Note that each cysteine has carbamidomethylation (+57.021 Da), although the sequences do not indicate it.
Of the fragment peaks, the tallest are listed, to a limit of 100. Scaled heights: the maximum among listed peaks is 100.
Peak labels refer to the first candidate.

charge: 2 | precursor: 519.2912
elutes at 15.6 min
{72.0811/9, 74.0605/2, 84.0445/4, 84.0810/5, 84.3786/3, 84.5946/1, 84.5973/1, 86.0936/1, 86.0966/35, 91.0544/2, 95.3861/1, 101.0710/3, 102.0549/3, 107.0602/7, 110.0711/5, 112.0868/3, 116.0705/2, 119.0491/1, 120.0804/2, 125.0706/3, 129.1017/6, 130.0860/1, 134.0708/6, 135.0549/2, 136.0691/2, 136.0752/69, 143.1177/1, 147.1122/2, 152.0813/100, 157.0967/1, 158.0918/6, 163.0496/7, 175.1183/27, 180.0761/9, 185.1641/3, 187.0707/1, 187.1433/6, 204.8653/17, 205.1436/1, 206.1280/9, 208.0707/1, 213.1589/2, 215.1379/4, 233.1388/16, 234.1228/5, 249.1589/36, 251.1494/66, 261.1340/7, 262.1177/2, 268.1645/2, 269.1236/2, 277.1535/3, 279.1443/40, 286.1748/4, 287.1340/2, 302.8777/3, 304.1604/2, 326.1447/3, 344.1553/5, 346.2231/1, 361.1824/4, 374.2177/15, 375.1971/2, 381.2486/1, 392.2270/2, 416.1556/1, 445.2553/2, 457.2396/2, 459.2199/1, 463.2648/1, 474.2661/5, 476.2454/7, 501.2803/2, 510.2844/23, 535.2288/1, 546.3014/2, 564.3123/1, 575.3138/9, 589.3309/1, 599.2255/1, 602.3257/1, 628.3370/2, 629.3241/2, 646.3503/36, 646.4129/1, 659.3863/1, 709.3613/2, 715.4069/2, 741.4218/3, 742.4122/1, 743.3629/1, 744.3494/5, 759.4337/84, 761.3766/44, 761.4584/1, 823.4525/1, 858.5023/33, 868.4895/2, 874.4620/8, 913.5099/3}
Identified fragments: 175.12 -> y1; 304.16 -> y2; 361.18 -> y3; 474.27 -> y4; 575.31 -> y5; 646.35 -> y6; 759.43 -> y7; 858.50 -> y8; 180.08 -> b1; 279.14 -> b2; 392.23 -> b3; 463.26 -> b4; 564.31 -> b5; 158.09 -> y1-NH3; 287.13 -> y2-NH3; 344.16 -> y3-NH3; 457.24 -> y4-NH3; 628.34 -> y6-H2O; 629.32 -> y6-NH3; 741.42 -> y7-H2O; 742.41 -> y7-NH3; 261.13 -> b2-H2O; 374.22 -> b3-H2O; 445.26 -> b4-H2O; 546.30 -> b5-H2O; 659.39 -> b6-H2O; 152.08 -> a1; 251.15 -> a2; 510.28 -> p-H2O++; 185.16 -> internal-VL-CO; 187.07 -> internal-GE; 187.14 -> internal-TL-CO; 213.16 -> internal-VL; 215.14 -> internal-TL; 268.16 -> internal-LAT-H2O; 286.17 -> internal-LAT; 72.08 -> imm(V); 74.06 -> imm(T); 84.04 -> imm(E-H2O); 86.10 -> imm(L/I); 102.05 -> imm(E); 110.07 -> imm(H); 112.09 -> imm(R-NH3)
Suggested sequence: [Acetyl]-HVLATLGER
Conf.: medium, 75%

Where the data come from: The sample analysed here came from Mus musculus. Recorded for this sample: genotype: wild type; treatment: anti-MCCA antibody pull-down. Proteins were proteolysed with trypsin. Mass spectrometer: Q Exactive. Fragmentation method: HCD.